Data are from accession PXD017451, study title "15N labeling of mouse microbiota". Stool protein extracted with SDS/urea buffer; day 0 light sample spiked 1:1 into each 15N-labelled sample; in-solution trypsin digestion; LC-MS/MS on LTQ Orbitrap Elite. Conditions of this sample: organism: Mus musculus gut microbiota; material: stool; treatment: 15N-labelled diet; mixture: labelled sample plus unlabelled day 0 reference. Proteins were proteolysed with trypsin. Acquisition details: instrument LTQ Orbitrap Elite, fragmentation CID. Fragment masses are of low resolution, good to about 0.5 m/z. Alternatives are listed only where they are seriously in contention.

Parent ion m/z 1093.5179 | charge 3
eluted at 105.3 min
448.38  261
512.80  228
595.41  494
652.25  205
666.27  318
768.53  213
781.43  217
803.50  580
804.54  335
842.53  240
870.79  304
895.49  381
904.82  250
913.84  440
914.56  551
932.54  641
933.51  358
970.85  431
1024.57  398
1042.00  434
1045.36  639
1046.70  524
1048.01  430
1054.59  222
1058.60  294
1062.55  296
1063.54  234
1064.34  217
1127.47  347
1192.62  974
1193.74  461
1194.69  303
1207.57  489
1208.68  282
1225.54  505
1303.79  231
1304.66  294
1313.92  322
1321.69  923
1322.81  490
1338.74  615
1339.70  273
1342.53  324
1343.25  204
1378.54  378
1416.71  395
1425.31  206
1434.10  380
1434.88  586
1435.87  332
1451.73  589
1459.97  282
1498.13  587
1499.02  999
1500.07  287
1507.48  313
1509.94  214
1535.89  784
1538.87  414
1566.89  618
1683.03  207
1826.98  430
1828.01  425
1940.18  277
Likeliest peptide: HQQEEENEGGSILSGFTLEFLEHAFSVDK isolated at M+1 (confidence 85%)
Elemental formula: C144H213N37O51
Matched intensity: 62%
Residues the ladder does not order: H1-E4, G9-S11, F20-L21, H23-A24, F25-K29
Labelled peaks:
- y5, 595.41
- y7, 803.50
- y8, 932.54
- y10, 1192.62
- y11, 1321.69
- y12, 1434.88
- y13, 1535.89
- y13(2+), 768.53
- y14, 1683.03
- y15(2+), 870.79
- y16, 1826.98
- y17, 1940.18
- y17(2+), 970.85
- y21(2+), 1127.47
- y24(2+), 1313.92
- y25(2+), 1378.54
- b5, 652.25
- b6, 781.43
- b7, 895.49
- b8, 1024.57
- b8(2+), 512.80
- b11, 1225.54
- b12, 1338.74
- b13, 1451.73
- b14, 1538.87
- b24(2+), 1342.53
- y11-H2O, 1303.79
- y11-NH3, 1304.66
- b11-H2O, 1207.57
- y4 or b7(2+), 448.38
- y7 M+1, 804.54
- y8 M+1, 933.51
- y10 M+1, 1193.74
- b11-H2O M+1, 1208.68
- y11 M+1, 1322.81
- b12 M+1, 1339.70
- y12 M+1, 1435.87
- y16 M+1, 1828.01